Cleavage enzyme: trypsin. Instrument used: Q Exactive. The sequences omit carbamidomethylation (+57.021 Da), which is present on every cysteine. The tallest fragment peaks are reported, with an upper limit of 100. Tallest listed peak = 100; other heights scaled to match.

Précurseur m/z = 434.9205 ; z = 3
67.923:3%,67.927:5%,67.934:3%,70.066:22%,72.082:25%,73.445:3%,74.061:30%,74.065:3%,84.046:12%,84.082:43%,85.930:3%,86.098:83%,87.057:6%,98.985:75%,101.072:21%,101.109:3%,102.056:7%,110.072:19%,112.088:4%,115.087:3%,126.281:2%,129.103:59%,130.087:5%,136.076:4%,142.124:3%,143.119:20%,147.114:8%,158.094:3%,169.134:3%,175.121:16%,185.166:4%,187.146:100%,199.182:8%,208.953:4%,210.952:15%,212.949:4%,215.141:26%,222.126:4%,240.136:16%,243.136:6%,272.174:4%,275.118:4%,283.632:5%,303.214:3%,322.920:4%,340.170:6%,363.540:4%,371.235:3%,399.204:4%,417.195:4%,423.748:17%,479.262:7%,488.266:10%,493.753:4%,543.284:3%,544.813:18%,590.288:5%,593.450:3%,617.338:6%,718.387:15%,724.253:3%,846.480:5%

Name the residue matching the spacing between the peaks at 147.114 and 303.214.
Between the peaks lies a gap of 156.100, matching arginine (R), for which the residue mass is 156.101.

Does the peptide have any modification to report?
No, none to report.

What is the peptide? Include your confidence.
{"TLIEKTNAERK": 0.99}

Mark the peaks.
a2 187.15 | immonium L/I 86.10 | y1-H2O 129.10 | immonium K-NH3 84.08 | y1++ 74.06 | b2 215.14 | y9++ 544.81 | y7++ 423.75 | y6 718.39 | immonium E-H2O 84.05 | y8++ 488.27 | y1 147.11 | y8-H2O++ 479.26 | immonium E 102.06 | immonium N 87.06 | int(IE) 243.14 | y5 617.34 | y1-NH3 130.09 | y7 846.48 | immonium R-NH3 112.09 | y9+++ 363.54 | immonium K 101.11 | y2 303.21